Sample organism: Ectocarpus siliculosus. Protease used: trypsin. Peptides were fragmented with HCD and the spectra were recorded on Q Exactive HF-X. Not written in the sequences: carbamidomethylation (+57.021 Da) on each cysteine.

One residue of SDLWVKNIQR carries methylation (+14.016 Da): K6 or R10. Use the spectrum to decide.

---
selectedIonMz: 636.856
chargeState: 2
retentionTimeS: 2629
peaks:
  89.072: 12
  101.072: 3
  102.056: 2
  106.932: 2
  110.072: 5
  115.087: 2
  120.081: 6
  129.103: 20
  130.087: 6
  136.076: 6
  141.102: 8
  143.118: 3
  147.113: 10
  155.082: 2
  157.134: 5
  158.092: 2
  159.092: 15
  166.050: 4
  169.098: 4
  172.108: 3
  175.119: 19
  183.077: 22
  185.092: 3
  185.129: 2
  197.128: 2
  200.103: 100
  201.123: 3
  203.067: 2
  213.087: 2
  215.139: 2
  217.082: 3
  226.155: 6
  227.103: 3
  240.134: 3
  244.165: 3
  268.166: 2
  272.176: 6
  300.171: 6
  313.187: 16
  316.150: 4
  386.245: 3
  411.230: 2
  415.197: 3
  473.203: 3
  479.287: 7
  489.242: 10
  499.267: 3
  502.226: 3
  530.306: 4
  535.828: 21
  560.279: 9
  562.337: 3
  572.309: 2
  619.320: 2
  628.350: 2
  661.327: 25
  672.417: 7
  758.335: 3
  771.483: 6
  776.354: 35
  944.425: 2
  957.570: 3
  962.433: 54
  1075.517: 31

With the modification on K6 there is a fit to y1 at 175.119 and y4 at 530.306; with it on R10 there is not. Site assignment: K6 (SDLWVK[+14.0157]NIQR).

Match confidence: 0.90
Fragment assignments: imm. Q 101.072 | y1-NH3 158.092 | imm. W 159.092 | y1 175.119 | b2 203.067 | b3 316.150 | y6++ 386.245 | y7++ 479.287 | b4 502.226 | y4 530.306 | y8++ 535.828 | parent-NH3++ 628.350 | y5 672.417 | y6 771.483 | y7 957.570